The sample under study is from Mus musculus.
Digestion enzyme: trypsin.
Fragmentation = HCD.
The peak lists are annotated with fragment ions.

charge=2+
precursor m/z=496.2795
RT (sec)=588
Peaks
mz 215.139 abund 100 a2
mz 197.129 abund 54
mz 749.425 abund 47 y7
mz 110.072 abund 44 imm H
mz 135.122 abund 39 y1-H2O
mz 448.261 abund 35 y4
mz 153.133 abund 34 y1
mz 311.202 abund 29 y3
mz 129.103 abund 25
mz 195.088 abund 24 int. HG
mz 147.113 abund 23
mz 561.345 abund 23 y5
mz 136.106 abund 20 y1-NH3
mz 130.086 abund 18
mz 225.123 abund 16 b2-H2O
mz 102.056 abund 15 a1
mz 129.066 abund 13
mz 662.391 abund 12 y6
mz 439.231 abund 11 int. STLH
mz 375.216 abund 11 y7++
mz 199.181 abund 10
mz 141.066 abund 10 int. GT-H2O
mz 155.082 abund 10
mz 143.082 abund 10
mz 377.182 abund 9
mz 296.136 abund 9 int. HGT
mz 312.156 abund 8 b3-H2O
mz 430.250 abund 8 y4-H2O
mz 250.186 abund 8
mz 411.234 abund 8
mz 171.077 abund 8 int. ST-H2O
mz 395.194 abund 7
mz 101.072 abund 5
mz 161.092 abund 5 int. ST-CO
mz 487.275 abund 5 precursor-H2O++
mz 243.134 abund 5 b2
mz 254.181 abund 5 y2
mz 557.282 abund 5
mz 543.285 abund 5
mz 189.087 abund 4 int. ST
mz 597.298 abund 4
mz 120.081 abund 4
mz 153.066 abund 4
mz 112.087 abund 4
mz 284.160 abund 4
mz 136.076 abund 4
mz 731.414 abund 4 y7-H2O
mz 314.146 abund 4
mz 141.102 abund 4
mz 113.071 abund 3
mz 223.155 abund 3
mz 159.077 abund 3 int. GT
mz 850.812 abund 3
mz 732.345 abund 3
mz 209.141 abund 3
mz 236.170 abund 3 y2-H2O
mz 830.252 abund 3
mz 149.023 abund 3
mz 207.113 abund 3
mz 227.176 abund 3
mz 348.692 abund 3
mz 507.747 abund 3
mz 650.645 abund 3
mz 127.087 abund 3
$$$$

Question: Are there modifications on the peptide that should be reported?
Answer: Yes, it carries a heavy SILAC label on K9.

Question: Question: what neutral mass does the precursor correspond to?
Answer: It is 990.544 Da, since (m/z − 1.00728) × 2 gives that value.

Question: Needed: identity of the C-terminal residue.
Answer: Lysine, written K.

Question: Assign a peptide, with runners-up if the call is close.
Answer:
#1 ELSTLHGTK[Label:13C(6)] (confidence 0.99)

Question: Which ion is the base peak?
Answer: The signal at m/z 215.139 is annotated a2: the first 2 residues (EL), charge 1+, minus CO.

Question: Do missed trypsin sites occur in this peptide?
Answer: No missed cleavages.